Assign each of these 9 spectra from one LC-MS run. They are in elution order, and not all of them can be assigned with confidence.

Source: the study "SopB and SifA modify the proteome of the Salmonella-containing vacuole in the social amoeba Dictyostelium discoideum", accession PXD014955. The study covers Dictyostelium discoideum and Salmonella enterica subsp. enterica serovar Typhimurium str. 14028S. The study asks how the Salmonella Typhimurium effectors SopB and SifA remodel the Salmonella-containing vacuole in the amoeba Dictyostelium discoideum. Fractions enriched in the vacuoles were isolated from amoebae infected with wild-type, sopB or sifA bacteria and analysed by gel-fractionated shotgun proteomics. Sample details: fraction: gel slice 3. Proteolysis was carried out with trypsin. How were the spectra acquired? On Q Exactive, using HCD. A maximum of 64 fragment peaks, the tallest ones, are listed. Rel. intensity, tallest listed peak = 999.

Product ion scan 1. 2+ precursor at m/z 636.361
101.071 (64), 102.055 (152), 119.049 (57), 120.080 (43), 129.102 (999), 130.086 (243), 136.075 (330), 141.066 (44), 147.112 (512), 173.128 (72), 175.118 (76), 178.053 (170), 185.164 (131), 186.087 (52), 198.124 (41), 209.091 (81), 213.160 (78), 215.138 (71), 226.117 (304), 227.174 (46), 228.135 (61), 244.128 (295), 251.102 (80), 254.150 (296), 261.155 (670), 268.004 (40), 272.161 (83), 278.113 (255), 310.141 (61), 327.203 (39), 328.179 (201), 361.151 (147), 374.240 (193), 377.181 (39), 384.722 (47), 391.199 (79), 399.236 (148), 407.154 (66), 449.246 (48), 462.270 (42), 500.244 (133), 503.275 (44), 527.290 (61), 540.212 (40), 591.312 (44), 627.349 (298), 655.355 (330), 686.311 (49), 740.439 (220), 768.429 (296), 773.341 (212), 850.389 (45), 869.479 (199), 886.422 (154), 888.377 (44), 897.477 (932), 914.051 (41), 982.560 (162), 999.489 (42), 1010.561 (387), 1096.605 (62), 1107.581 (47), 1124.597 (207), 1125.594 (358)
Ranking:
  RLEQQIELNK selected as M+1 [near certain]
Formula: C54H95N17O18
Theoretical neutral mass: 1269.7041 Da
Taxon: Dictyostelium discoideum
Assigned peaks: 101.071 immonium Q, 102.055 immonium E, 129.102 y1-H2O, 130.086 y1-NH3, 147.112 y1, 228.135 int. LN, 244.128 y2-NH3, 261.155 y2, 328.179 b5^2, 374.240 y3, 384.722 b6^2, 399.236 b3, 449.246 b7^2, 503.275 y4, 527.290 b4, 627.349 precursor-NH3^2, 655.355 b5, 740.439 a6, 768.429 b6, 869.479 a7, 897.477 b7, 982.560 a8, 1010.561 b8, 1096.605 y9-H2O, 1107.581 b9-NH3, 1124.597 b9, 1125.594 b9 13C

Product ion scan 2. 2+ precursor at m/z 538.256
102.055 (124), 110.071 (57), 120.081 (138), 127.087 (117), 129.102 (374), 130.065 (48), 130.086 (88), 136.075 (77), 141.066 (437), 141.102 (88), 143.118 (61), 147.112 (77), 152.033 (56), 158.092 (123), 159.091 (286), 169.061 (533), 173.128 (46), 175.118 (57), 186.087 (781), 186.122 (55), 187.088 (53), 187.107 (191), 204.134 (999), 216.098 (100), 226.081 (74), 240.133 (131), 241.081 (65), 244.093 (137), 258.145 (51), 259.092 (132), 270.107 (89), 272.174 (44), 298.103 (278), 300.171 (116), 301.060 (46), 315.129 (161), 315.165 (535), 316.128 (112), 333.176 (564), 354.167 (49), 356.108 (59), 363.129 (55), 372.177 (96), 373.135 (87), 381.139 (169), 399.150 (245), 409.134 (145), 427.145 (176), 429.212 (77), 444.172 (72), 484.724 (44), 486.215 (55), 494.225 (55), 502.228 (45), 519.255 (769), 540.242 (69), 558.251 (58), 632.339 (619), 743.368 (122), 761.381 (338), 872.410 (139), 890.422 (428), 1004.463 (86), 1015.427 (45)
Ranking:
  ANEELWE(+57.02)K [toss-up]
  ANEELWEK(+57.02) [long shot]
Localization is not certain.
Assigned peaks under the best match: 102.055 immonium E, 129.102 y1-H2O, 130.086 y1-NH3, 147.112 y1, 158.092 a2, 159.091 immonium W, 169.061 b2-NH3, 186.087 b2, 216.098 int. NE-CO, 226.081 int. NE-H2O, 241.081 int. EE-H2O, 244.093 int. NE, 259.092 int. EE, 272.174 int. LW-CO, 298.103 b3-NH3, 300.171 int. LW, 315.129 b3, 315.165 y2-H2O, 333.176 y2, 354.167 int. EEL-H2O, 372.177 int. EEL, 373.135 int. NEE, 427.145 b4-NH3, 429.212 int. ELW, 444.172 b4, 486.215 int. NEEL, 494.225 y7-NH3^2, 502.228 y3-NH3, 519.255 y3, 558.251 int. EELW, 632.339 y4, 743.368 y5-H2O, 761.381 y5, 872.410 y6-H2O, 890.422 y6, 1004.463 y7

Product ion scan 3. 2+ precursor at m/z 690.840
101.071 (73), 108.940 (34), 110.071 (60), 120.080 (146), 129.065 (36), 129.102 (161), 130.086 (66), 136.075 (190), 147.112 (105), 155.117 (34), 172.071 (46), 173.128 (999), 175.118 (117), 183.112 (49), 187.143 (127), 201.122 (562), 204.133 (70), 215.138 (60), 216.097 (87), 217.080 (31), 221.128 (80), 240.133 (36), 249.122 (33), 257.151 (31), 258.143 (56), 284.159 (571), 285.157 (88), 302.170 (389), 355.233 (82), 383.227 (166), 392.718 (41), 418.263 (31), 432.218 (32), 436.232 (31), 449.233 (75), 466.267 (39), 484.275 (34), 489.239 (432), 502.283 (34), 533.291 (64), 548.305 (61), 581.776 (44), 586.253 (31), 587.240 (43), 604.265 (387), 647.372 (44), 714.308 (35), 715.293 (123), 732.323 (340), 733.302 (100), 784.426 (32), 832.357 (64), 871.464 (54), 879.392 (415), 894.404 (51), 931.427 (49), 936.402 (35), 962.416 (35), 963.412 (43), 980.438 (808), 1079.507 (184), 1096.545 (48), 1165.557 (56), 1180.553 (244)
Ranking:
  SITVTFQN(+0.98)GEQR [near certain]
Formula: C58H93N17O22
Theoretical neutral mass: 1379.6681 Da
Assigned peaks: 101.071 immonium Q, 120.080 immonium F, 173.128 a2, 175.118 y1, 183.112 b2-H2O, 187.143 int. IT-CO, 201.122 b2, 215.138 int. IT, 221.128 int. TF-CO, 249.122 int. TF, 284.159 b3-H2O, 302.170 b3, 383.227 b4-H2O, 432.218 y3, 484.275 b5-H2O, 489.239 y4, 502.283 b5, 581.776 y10-H2O^2, 586.253 y5-H2O, 587.240 y5-NH3, 604.265 y5, 714.308 y6-H2O, 715.293 y6-NH3, 732.323 y6, 879.392 y7, 963.412 y8-NH3, 980.438 y8, 1079.507 y9, 1180.553 y10

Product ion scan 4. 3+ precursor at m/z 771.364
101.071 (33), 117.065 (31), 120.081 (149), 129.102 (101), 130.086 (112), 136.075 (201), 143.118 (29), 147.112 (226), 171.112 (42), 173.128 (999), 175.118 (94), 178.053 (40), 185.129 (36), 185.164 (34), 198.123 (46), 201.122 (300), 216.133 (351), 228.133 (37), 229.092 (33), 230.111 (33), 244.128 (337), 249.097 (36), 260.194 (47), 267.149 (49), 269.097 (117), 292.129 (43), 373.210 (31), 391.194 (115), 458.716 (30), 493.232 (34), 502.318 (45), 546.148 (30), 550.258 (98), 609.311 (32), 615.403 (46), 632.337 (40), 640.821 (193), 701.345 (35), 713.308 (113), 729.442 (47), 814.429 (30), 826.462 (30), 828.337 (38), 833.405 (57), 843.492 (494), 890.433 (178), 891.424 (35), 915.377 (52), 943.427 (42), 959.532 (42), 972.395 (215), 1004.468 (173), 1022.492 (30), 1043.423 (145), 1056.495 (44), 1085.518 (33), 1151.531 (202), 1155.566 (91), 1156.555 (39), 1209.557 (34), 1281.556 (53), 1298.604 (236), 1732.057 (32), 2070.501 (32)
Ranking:
  YQSEGHQLIVLAGSDYGSGSSR selected as M+1 [very likely]
Formula: C98H151N29O36
Theoretical neutral mass: 2310.0877 Da
Taxon: Dictyostelium discoideum
Assigned peaks: 101.071 immonium Q, 136.075 immonium Y, 175.118 y1, 292.129 b2, 493.232 y5, 550.258 y6, 713.308 y7, 828.337 y8, 915.377 y9, 943.427 b8, 972.395 y10, 1043.423 y11, 1056.495 b9, 1155.566 b10

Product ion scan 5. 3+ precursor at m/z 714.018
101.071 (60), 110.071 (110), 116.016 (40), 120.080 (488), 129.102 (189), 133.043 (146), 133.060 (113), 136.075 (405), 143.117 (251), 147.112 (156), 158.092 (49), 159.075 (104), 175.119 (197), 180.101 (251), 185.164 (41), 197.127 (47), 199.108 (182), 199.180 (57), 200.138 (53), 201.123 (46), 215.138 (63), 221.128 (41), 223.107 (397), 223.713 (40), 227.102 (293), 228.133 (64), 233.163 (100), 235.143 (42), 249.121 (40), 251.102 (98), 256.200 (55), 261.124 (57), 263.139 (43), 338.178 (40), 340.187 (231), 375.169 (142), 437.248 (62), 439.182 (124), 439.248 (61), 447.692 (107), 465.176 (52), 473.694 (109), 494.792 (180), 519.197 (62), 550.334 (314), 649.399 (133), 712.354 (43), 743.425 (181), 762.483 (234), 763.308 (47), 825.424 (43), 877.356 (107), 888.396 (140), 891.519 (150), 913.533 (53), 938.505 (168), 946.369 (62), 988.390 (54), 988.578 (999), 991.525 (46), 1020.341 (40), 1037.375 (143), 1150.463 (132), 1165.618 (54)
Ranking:
  SYFNHNNC(+57.02)LPELVIVYR selected as M+2 [very likely]
Formula: C97H144N26O27S
Theoretical neutral mass: 2137.0415 Da
Taxon: Dictyostelium discoideum
Assigned peaks: 110.071 immonium H, 120.080 immonium F, 133.043 immonium C(cam), 136.075 immonium Y, 158.092 y1-NH3, 175.119 y1, 199.108 int. PE-CO, 223.107 a2, 227.102 int. PE, 235.143 int. VY-CO, 251.102 b2, 263.139 int. VY, 338.178 y2, 340.187 int. LPE, 437.248 y3, 439.182 b7^2, 494.792 y8^2, 519.197 b8^2, 550.334 y4, 649.399 y5, 762.483 y6, 763.308 b6, 877.356 b7, 891.519 y7, 988.578 y8, 1020.341 b8-NH3, 1037.375 b8, 1150.463 b9

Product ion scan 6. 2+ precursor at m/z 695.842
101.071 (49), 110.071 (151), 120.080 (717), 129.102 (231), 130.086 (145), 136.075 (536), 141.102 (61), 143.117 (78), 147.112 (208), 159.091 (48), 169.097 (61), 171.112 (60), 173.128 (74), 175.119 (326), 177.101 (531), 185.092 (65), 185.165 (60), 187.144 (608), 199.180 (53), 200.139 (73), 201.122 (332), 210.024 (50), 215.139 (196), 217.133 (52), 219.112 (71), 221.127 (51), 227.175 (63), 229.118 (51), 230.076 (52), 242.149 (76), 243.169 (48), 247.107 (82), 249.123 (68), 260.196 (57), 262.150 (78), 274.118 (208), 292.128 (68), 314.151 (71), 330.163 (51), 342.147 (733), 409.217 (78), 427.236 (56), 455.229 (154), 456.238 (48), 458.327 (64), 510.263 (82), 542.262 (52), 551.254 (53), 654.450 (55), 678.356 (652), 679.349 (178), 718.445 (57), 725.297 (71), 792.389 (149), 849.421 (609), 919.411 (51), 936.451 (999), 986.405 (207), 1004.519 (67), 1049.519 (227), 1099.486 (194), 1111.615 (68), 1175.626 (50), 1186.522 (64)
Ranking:
  C(+39.99)VVLSGNPATFSR [likely]
Assigned peaks: 120.080 immonium F, 141.102 int. PA-CO, 169.097 int. PA, 173.128 int. LS-CO, 175.119 y1, 201.122 int. LS, 221.127 int. TF-CO, 249.123 int. TF, 262.150 y2, 314.151 a3, 342.147 b3, 409.217 y3, 427.236 a4, 455.229 b4, 510.263 y4, 542.262 b5, 678.356 y6, 792.389 y7, 849.421 y8, 919.411 y9-NH3, 936.451 y9, 1049.519 y10

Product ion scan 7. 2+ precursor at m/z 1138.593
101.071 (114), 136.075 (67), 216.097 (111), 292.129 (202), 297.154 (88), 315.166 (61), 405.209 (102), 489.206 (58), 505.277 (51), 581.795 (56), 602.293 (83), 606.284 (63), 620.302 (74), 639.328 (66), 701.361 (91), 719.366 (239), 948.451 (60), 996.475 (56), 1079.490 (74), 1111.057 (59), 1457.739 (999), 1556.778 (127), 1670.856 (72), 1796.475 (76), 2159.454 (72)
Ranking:
  VSQYQLVPVALEELEDTVDK selected as M+1 [very likely]
Formula: C101H163N23O36
Theoretical neutral mass: 2274.1631 Da
Taxon: Dictyostelium discoideum
Assigned peaks: 101.071 immonium Q, 136.075 immonium Y, 216.097 int. SQ, 292.129 int. QY, 297.154 b3-H2O, 315.166 b3, 405.209 int. YQL, 606.284 b5, 639.328 int. PVALEE, 701.361 b6-H2O, 719.366 b6, 948.451 y8, 1457.739 y13, 1556.778 y14

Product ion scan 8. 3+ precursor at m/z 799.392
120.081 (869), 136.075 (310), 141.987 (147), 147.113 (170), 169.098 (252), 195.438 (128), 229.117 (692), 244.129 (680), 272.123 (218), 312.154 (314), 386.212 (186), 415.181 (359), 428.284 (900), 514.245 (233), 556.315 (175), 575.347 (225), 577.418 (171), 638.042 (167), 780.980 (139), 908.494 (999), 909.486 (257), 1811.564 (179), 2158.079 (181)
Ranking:
  IDIDAVSDC(+57.02)GLNNVFDAFPALK selected as M+2 [toss-up]
  IDIDAVSDC(+57.02)GLN(+0.98)NVFDAFPALK selected as M+1 [long shot]
  IDIDAVSDC(+57.02)GLNN(+0.98)VFDAFPALK selected as M+1 [long shot]
The extra dalton could be deamidation or an isotope peak.
Assigned peaks under the best match: 120.081 immonium F, 147.113 y1, 169.098 int. PA, 229.117 b2, 415.181 int. DIDA, 428.284 y4, 575.347 y5, 908.494 y8

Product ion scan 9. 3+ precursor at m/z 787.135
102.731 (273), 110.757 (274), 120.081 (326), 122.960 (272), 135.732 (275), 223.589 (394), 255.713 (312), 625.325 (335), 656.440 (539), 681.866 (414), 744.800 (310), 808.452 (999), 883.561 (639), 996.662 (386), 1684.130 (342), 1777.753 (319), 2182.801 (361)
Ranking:
  RPVLQVDPSQELINIALIALR selected as M+1 [very likely]
Formula: C106H184N30O30
Theoretical neutral mass: 2357.3795 Da
Taxon: Dictyostelium discoideum
Assigned peaks: 625.325 b11^2, 656.440 y6, 681.866 b12^2, 808.452 b7, 883.561 y8, 996.662 y9